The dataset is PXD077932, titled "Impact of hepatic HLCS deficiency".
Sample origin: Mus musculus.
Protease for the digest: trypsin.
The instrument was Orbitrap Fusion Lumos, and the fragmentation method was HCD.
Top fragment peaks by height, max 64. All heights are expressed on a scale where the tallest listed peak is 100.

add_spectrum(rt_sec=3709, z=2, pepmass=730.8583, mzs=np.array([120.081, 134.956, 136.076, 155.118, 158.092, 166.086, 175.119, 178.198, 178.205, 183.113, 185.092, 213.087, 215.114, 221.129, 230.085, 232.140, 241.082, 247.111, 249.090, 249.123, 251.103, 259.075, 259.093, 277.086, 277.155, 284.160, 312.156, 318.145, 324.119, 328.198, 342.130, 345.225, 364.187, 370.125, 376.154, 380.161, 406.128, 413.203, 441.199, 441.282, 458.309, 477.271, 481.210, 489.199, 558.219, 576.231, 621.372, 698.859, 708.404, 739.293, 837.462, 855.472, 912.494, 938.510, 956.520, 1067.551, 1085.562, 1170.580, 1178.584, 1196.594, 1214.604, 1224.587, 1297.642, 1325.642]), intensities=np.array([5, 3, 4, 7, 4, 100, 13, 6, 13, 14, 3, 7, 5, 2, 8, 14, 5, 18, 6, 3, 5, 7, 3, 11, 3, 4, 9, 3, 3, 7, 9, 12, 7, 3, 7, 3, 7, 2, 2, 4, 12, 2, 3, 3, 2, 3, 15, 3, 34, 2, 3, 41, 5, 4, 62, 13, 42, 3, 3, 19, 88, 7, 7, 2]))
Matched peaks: y10 (1214.604); y8 (956.520); y9 (1085.562); y7 (855.472); y6 (708.404); y10-H2O (1196.594); b2 (247.111); y5 (621.372); y2 (232.140); b2-CH4SO (183.113); y1 (175.119); y9-H2O (1067.551); y4 (458.309); y3 (345.225); int. M[+15.9949]E (277.086); b3-CH4SO (312.156); y11-CH4SO (1297.642); int. M[+15.9949]EE (406.128); int. SYL (364.187); b3 (376.154); y3-NH3 (328.198); int. M[+15.9949]E-H2O (259.075); int. M[+15.9949]E-CO (249.090); int. SY (251.103); imm F (120.081); y2-NH3 (215.114); int. EE-H2O (241.082); y8-H2O (938.510); imm Y (136.076); y1-NH3 (158.092); y4-NH3 (441.282); int. TF (249.123); int. YL (277.155); int. EE (259.093); y7-H2O (837.462); p-CH4SO++ (698.859); int. TF-CO (221.129); b4-CH4SO (441.199); int. SYLL (477.271)
Interpretation: VM[+15.9949]EETFSYLLGR 99%
Chemical formula: C65H101N15O21S
Calculated mass: 1459.7017 Da
Cleavages seen: 10 of 11
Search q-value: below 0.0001
Species: Mus musculus
Observed mass: 1459.702 Da
Residues whose order the peaks leave open: V1-M2